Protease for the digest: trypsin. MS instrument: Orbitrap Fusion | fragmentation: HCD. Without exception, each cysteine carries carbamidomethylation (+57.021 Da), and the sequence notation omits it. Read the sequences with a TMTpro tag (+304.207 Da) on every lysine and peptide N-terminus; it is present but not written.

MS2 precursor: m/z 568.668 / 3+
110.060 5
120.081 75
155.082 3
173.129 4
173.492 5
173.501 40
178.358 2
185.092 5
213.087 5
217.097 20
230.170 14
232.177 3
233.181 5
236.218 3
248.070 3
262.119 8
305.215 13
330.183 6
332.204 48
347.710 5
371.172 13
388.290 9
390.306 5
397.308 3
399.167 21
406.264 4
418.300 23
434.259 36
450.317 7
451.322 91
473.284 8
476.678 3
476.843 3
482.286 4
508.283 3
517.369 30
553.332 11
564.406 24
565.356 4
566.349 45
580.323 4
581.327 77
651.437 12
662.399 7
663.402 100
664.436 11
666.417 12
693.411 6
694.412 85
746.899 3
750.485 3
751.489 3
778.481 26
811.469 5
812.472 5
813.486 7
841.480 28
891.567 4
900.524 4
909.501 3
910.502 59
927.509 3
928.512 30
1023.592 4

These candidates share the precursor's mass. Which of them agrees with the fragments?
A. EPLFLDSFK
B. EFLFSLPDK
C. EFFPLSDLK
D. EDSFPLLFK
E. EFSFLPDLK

B fits best. Count the b and y ions that match: 2 for A, 9 for B, 4 for C, 2 for D and 5 for E.

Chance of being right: 99%
Identified fragments: 451.322 y1+ +K | 566.349 y2+ +D | 663.402 y3+ +P | 332.204 y3++ | 434.259 b1+ +E | 581.327 b2+ +F | 694.412 b3+ +L | 841.480 b4+ +F | 928.512 b5+ +S | 910.502 b5-H2O+ | 1023.592 b6-H2O+ | 406.264 a1+ | 553.332 a2+ | 666.417 a3+ | 813.486 a4+ | 900.524 a5+ | 185.092 internal PD-CO | 213.087 internal PD | 120.081 imm F | 305.215 tag ion